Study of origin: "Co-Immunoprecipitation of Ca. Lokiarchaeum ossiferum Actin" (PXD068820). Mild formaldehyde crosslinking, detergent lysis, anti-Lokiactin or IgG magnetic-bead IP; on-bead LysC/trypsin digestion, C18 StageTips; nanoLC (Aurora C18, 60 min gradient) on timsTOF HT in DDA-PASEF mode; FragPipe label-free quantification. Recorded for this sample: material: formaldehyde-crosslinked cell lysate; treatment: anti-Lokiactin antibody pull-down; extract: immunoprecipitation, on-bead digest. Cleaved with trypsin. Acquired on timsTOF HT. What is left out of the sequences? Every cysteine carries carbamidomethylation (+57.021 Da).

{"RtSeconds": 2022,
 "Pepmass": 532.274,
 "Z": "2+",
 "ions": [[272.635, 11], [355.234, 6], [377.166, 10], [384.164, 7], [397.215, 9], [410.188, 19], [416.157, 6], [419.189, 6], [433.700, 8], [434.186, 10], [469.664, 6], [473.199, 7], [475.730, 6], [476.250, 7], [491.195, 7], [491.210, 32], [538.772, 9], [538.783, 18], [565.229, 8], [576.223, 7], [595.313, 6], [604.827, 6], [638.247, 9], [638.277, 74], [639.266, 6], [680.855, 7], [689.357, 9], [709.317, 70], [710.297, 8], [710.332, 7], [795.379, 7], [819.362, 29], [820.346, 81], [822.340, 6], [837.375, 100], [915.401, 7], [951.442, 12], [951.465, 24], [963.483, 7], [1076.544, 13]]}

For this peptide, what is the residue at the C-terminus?
Lysine [K].

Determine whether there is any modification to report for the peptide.
No modifications to list.

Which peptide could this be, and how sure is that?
{"LLQAFGGDDK": 0.99}

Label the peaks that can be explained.
355.234 b3; 377.166 y3; 410.188 y8-H2O^2; 419.189 y8^2; 434.186 y4; 473.199 y5-H2O; 475.730 y9^2; 491.210 y5; 638.277 y6; 709.317 y7; 819.362 y8-H2O; 820.346 y8-NH3; 837.375 y8

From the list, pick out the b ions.
b3.

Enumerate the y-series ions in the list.
y3, y4, y5, y6, y7, y8 and y9.

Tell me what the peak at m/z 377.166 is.
m/z 377.166, ion y3, the last 3 residues (DDK), charge 1+.